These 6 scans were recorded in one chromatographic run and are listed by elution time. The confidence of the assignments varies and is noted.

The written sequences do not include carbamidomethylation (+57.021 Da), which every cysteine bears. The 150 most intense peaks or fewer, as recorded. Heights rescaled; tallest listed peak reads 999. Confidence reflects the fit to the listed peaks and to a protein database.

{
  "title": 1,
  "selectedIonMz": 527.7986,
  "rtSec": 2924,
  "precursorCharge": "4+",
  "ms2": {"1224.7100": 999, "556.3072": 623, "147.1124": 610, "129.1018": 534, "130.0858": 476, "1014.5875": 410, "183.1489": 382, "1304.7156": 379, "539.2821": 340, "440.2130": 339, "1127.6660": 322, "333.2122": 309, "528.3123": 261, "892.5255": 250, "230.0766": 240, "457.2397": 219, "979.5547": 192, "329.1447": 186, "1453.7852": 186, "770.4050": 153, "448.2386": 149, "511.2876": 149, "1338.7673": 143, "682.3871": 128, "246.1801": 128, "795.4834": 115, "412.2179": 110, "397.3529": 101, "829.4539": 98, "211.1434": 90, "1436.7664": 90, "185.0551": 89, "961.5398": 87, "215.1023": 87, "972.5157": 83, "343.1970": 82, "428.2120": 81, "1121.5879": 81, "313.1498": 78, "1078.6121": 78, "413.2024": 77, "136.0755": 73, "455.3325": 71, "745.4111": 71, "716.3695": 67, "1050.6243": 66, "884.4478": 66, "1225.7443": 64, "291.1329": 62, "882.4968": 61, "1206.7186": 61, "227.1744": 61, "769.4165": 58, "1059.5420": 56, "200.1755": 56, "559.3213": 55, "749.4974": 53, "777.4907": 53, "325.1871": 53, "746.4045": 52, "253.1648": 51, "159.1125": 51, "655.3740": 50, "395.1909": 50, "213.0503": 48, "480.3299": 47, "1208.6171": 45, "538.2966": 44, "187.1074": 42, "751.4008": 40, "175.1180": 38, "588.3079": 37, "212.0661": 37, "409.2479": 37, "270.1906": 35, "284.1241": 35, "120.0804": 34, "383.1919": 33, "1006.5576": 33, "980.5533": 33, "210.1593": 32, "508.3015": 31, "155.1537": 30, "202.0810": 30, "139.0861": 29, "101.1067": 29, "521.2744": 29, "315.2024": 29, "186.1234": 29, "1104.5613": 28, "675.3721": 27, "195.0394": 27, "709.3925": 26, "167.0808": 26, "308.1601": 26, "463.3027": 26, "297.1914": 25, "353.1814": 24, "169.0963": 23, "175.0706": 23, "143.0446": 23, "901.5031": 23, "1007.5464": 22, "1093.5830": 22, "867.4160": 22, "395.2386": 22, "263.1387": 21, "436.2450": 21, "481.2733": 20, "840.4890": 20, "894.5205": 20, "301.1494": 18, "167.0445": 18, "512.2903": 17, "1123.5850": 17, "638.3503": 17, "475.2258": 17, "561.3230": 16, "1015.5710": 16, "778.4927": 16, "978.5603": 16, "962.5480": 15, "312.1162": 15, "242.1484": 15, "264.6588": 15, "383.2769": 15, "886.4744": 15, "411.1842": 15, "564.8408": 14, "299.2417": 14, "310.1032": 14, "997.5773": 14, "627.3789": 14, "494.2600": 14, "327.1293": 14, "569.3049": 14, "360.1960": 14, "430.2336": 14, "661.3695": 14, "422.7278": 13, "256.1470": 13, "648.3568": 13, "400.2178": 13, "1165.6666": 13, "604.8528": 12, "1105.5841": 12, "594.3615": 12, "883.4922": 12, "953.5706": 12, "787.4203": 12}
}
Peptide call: KVDNVVDNPILRPSLN(deam)SVK [firm]
Monoisotopic mass: 2107.1637 Da
Backbone bonds with an ion: 16 of 18
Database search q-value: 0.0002
Stretches of unproven order: K1-D3
Matched peaks: 147.1124 [y1], 246.1801 [y2], 333.2122 [y3], 448.2386 [y4], 561.3230 [y5], 648.3568 [y6], 745.4111 [y7], 901.5031 [y8], 1014.5875 [y9], 1127.6660 [y10], 1338.7673 [y12], 1453.7852 [y13], 343.1970 [b3], 457.2397 [b4], 556.3072 [b5], 655.3740 [b6], 770.4050 [b7], 884.4478 [b8], 682.3871 [b12²⁺], 129.1018 [y1-H2O], 130.0858 [y1-NH3], 430.2336 [y4-H2O], 1206.7186 [y11-H2O], 661.3695 [y12-NH3²⁺], 1436.7664 [y13-NH3], 210.1593 [b2-H2O], 211.1434 [b2-NH3], 325.1871 [b3-H2O], 440.2130 [b4-NH3], 538.2966 [b5-H2O], 539.2821 [b5-NH3], 638.3503 [b6-NH3], 867.4160 [b8-NH3], 101.1067 [a1], 200.1755 [a2], 315.2024 [a3], 528.3123 [a5], 627.3789 [a6], 159.1125 [int SV-CO], 169.0963 [int SV-H2O], 187.1074 [int SV], 202.0810 [int DN-CO], 215.1023 [int VD], 227.1744 [int IL], 230.0766 [int DN], 270.1906 [int LR], 327.1293 [int DNP], 329.1447 [int VDN], 383.2769 [int ILR], 413.2024 [int PSLN(deam)], 428.2120 [int VDNV], 480.3299 [int PILR]

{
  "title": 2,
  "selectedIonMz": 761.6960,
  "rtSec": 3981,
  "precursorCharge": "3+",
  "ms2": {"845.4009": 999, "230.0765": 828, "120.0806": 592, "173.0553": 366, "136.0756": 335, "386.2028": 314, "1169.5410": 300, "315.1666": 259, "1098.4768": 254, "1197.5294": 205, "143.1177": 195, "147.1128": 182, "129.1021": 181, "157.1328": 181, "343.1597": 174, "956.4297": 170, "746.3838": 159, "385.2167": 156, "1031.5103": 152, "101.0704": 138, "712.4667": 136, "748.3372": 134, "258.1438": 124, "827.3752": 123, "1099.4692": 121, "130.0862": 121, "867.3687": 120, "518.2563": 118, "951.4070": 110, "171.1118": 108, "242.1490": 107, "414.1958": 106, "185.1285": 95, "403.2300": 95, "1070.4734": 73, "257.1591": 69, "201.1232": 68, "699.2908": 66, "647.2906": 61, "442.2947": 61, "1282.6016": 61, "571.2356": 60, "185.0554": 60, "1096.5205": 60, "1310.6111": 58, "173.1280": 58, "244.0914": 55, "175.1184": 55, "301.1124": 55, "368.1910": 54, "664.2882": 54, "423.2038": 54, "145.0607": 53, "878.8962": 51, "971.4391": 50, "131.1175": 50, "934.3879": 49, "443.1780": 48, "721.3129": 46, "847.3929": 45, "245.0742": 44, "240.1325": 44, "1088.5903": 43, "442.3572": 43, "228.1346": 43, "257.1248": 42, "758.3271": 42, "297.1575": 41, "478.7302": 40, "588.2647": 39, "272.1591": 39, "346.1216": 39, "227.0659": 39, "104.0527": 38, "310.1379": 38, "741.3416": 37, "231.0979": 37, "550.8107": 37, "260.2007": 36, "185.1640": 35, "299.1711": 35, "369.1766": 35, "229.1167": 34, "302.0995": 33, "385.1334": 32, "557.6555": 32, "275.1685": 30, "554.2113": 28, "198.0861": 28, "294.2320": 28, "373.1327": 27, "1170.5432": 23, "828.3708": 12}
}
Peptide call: DGGIAIDEGTFVLQPTEDQQK with a sodium ion in place of a proton (+21.982 Da) (unlocalised) [good]
Matched peaks: 147.1128 [y1], 275.1685 [y2], 403.2300 [y3], 518.2563 [y4], 647.2906 [y5], 748.3372 [y6], 845.4009 [y7], 423.2038 [y7²⁺], 878.8962 [y15²⁺], 173.0553 [b2], 230.0765 [b3], 343.1597 [b4], 414.1958 [b5], 664.2882 [b7], 951.4070 [b10], 1098.4768 [b11], 1197.5294 [b12], 1310.6111 [b13], 129.1021 [y1-H2O], 130.0862 [y1-NH3], 257.1591 [y2-H2O], 258.1438 [y2-NH3], 385.2167 [y3-H2O], 386.2028 [y3-NH3], 827.3752 [y7-H2O], 956.4297 [y8-NH3], 145.0607 [a2], 315.1666 [a4], 1070.4734 [a11], 1169.5410 [a12], 143.1177 [int GI-CO], 157.1328 [int IA-CO], 171.1118 [int GI], 185.1285 [int IA], 227.0659 [int ED-H2O], 228.1346 [int GGI], 231.0979 [int TE], 242.1490 [int LQ], 244.0914 [int DQ], 245.0742 [int ED], 257.1248 [int QQ], 299.1711 [int GGIA], 346.1216 [int TED], 373.1327 [int EDQ], 443.1780 [int PTED], 571.2356 [int PTEDQ], 699.2908 [int PTEDQQ], 101.0704 [imm Q], 120.0806 [imm F], 1170.5432 [a12 iso1]

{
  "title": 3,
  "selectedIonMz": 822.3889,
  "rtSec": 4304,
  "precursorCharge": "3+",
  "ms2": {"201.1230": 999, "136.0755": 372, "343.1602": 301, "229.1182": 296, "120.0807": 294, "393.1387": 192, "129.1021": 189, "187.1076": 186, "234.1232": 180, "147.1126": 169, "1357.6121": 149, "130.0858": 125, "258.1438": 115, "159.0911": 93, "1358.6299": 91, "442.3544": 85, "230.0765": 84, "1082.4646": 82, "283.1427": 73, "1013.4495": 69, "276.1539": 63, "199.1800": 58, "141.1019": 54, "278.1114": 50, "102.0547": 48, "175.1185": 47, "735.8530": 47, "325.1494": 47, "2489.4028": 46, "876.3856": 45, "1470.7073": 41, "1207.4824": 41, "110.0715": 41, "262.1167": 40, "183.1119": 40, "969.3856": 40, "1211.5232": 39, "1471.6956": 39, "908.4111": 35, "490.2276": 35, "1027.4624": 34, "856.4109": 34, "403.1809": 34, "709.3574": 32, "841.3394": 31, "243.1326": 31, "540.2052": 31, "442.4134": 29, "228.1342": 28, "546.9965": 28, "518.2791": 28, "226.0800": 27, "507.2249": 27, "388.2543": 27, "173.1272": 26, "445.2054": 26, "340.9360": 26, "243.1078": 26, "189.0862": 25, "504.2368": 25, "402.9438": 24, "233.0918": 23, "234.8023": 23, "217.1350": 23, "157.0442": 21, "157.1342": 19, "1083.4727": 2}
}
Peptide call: DLNFYNDLISSGLHENN(deam)EIEK [tentative]; or DLNFYNDLISSGLHEN(deam)NEIEK [tentative]
Matched peaks under the best match: 147.1126 [y1], 276.1539 [y2], 518.2791 [y4], 876.3856 [y7], 1013.4495 [y8], 507.2249 [y8²⁺], 1357.6121 [y12], 1470.7073 [y13], 735.8530 [y13²⁺], 229.1182 [b2], 343.1602 [b3], 490.2276 [b4], 129.1021 [y1-H2O], 130.0858 [y1-NH3], 258.1438 [y2-H2O], 325.1494 [b3-H2O], 908.4111 [b16-NH3²⁺], 201.1230 [a2], 228.1342 [int LN], 230.0765 [int ND], 234.1232 [int NF-CO], 243.1326 [int EI], 262.1167 [int NF], 278.1114 [int YN], 393.1387 [int YND], 540.2052 [int FYND], 102.0547 [imm E], 110.0715 [imm H], 120.0807 [imm F], 136.0755 [imm Y]

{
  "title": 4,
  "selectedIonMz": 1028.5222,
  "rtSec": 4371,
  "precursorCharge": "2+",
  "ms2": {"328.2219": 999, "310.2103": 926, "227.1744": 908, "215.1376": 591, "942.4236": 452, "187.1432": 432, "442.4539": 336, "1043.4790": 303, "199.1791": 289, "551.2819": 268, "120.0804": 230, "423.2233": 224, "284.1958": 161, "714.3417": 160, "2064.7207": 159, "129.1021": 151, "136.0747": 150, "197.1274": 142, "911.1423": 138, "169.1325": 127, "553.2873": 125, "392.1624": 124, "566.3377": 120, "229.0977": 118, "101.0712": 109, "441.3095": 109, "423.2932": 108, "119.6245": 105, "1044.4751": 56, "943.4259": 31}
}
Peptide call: ILTLLDGATDTPMYQFEK [good]
Monoisotopic mass: 2055.0234 Da
Backbone bonds with an ion: 8 of 17
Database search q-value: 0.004
Termini: one end was not made by the enzyme
Stretches of unproven order: L5-D10, P12-M13, F16-K18
Matched peaks: 423.2233 [y3], 551.2819 [y4], 714.3417 [y5], 942.4236 [y7], 1043.4790 [y8], 227.1744 [b2], 328.2219 [b3], 441.3095 [b4], 129.1021 [y1-H2O], 310.2103 [b3-H2O], 423.2932 [b4-H2O], 199.1791 [a2], 187.1432 [int LT-CO], 197.1274 [int LT-H2O], 215.1376 [int LT], 229.0977 [int PM], 392.1624 [int PMY], 101.0712 [imm Q], 120.0804 [imm F], 136.0747 [imm Y], 943.4259 [y7 iso1], 1044.4751 [y8 iso1]

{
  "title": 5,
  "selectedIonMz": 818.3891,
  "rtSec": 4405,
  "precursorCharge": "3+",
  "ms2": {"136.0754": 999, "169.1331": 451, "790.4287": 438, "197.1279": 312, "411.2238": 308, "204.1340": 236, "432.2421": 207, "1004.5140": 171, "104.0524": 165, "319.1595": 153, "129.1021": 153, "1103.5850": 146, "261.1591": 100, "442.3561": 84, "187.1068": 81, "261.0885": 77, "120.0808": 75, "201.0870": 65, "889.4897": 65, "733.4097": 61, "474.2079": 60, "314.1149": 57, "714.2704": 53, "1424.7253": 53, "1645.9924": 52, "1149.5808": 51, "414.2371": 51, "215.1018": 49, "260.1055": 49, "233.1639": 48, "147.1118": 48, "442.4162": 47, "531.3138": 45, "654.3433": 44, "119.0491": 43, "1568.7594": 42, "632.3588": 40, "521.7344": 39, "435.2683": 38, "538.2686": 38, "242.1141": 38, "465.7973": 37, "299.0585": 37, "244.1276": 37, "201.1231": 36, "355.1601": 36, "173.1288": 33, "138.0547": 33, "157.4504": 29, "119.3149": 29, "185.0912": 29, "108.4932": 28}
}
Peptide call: EAMEN(deam)GVMAGYPVVDVGTTVLDGK [good]
Monoisotopic mass: 2452.1502 Da
Backbone bonds with an ion: 12 of 23
Stretches of unproven order: E1-A2, M3-V13
Matched peaks: 147.1118 [y1], 204.1340 [y2], 319.1595 [y3], 432.2421 [y4], 531.3138 [y5], 632.3588 [y6], 733.4097 [y7], 790.4287 [y8], 889.4897 [y9], 1004.5140 [y10], 1103.5850 [y11], 201.0870 [b2], 129.1021 [y1-H2O], 187.1068 [y2-NH3], 414.2371 [y4-H2O], 314.1149 [b3-H2O], 714.2704 [b7-H2O], 169.1331 [int PV-CO], 173.1288 [int TV-CO], 197.1279 [int PV], 201.1231 [int TV], 215.1018 [int VD], 260.1055 [int MAG], 261.0885 [int ME], 411.2238 [int PVVD], 104.0524 [imm M], 136.0754 [imm Y]

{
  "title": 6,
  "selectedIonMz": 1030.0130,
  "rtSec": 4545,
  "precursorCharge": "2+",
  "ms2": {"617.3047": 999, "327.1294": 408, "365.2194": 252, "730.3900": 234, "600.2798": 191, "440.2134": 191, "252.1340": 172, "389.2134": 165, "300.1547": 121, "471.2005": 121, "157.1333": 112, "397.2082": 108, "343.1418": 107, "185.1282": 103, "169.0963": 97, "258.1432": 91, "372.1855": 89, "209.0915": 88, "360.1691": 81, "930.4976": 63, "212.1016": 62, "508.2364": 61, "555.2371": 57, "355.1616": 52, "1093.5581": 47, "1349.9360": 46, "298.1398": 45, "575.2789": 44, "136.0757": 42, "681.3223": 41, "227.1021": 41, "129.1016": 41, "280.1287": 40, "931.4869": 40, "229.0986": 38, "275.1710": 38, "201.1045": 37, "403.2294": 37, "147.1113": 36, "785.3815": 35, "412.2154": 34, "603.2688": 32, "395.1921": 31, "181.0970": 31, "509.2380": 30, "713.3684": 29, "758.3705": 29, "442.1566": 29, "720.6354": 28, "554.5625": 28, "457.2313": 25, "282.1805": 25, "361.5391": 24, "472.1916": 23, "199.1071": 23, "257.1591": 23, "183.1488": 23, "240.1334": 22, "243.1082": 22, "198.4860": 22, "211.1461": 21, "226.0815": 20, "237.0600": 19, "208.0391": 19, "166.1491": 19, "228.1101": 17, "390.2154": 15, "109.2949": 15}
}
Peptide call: EPALDPNDLYSILPMNQK at M+1 [firm]
Monoisotopic mass: 2057.0139 Da
Backbone bonds with an ion: 9 of 17
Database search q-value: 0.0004
Stretches of unproven order: E1-P2, L4-L9, S11-I12, P14-M15
Matched peaks: 147.1113 [y1], 275.1710 [y2], 389.2134 [y3], 617.3047 [y5], 730.3900 [y6], 930.4976 [y8], 1093.5581 [y9], 227.1021 [b2], 298.1398 [b3], 129.1016 [y1-H2O], 257.1591 [y2-H2O], 258.1432 [y2-NH3], 372.1855 [y3-NH3], 600.2798 [y5-NH3], 713.3684 [y6-NH3], 758.3705 [y13-NH3²⁺], 209.0915 [b2-H2O], 280.1287 [b3-H2O], 508.2364 [b5-H2O], 199.1071 [a2], 157.1333 [int AL-CO], 169.0963 [int PA], 185.1282 [int AL], 201.1045 [int PM-CO], 212.1016 [int PN], 229.0986 [int PM], 243.1082 [int NQ], 282.1805 [int PAL], 300.1547 [int ALD], 327.1294 [int DPN], 343.1418 [int PMN], 397.2082 [int PALD], 440.2134 [int LDPN], 442.1566 [int DPND], 471.2005 [int PMNQ], 136.0757 [imm Y], 390.2154 [y3 iso1], 509.2380 [b5-H2O iso1]

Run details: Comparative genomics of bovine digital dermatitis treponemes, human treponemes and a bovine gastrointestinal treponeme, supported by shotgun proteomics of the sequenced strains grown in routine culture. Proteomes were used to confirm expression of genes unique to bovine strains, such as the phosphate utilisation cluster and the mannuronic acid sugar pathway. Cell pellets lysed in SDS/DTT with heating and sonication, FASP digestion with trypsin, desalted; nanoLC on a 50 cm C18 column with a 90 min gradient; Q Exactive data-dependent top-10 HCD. Sample conditions: material: cell pellet. The peptides come from proteins digested with trypsin. Instrument for these spectra: Q Exactive.